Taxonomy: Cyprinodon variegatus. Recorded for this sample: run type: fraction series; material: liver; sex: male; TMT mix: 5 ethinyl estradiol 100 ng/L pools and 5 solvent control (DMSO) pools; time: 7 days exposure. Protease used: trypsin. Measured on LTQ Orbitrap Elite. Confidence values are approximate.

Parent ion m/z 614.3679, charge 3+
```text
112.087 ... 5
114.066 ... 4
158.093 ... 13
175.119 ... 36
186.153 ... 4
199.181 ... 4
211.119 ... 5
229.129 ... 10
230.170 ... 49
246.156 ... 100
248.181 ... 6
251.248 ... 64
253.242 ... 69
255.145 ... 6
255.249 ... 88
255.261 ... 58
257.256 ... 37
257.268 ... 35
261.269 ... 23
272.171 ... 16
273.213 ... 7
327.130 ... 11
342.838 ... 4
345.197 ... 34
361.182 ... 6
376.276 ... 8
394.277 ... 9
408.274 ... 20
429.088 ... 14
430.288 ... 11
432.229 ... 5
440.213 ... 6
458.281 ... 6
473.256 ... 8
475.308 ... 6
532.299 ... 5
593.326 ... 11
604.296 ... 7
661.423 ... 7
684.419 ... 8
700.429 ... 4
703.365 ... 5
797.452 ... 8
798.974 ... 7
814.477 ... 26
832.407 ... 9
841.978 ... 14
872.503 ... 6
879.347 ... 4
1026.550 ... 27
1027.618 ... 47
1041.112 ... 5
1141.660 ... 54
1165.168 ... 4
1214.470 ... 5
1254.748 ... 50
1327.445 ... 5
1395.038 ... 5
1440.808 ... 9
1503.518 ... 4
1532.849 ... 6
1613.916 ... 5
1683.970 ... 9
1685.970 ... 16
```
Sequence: [TMT6plex]-DIK[TMT6plex]PDNLLLDAR
Confidence: secure, 99%
Competing matches: none close
Mods: a TMT 6/10/11-plex tag on the N-terminus and a TMT 6/10/11-plex tag on K3
Chemical formula: C76[13C]8H143N19[15N]2O24
Monoisotopic mass: 1840.0824 Da
Mass error: -0.3 ppm
Backbone bonds with an ion: 10 of 11
Taxon: Cyprinodon variegatus
Stretches of unproven order: P4-D5
Explained peaks: 246.16 [y2], 1141.66 [b6], 1254.75 [b7], 230.17 [cleaved tag], 1027.62 [b5], 175.12 [y1], 345.20 [b1], 1026.55 [y9], 814.48 [y7], 408.27 [b3(2+)], 158.09 [y1-17], 430.29 [a2], 327.13 [PDN internal], 229.13 [y2-17], 797.45 [y7-17], 684.42 [b8(2+)], 361.18 [y3], 458.28 [b2], 440.21 [PDNL internal], 112.09 [immonium R-17], 700.43 [y6]